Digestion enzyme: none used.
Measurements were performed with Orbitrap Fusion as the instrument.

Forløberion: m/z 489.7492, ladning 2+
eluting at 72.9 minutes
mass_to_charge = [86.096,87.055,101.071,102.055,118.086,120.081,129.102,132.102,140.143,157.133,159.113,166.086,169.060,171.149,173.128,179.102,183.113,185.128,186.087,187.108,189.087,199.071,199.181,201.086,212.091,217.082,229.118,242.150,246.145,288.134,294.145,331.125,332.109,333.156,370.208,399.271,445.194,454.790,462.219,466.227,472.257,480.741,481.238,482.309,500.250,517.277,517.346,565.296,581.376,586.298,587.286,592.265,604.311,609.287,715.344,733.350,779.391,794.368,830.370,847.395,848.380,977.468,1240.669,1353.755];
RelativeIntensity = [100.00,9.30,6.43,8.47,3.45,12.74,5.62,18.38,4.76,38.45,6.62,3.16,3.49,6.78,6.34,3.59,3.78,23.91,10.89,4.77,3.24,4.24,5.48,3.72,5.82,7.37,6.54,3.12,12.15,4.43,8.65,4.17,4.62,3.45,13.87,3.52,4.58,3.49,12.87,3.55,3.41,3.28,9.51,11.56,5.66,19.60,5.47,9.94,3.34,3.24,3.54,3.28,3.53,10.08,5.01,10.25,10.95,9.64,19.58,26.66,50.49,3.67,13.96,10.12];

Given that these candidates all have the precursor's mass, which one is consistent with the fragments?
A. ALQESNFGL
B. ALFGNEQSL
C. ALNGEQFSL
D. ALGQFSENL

D - ALGQFSENL.

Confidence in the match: 99%
Assigned peaks:
132.102  y1
246.145  y2
462.219  y4
609.287  y5
794.368  y7
185.128  b2
242.150  b3
370.208  b4
517.277  b5
604.311  b6
733.350  b7
847.395  b8
229.118  y2-NH3
445.194  y4-NH3
592.265  y5-NH3
500.250  b5-NH3
586.298  b6-H2O
587.286  b6-NH3
715.344  b7-H2O
830.370  b8-NH3
157.133  a2
480.741  precursor-H2O 2+
481.238  precursor-NH3 2+
186.087  int GQ
189.087  int SE-CO
199.071  int SE-H2O
217.082  int SE
331.125  int SEN
333.156  int GQF
86.096  imm L/I
87.055  imm N
101.071  imm Q
102.055  imm E
120.081  imm F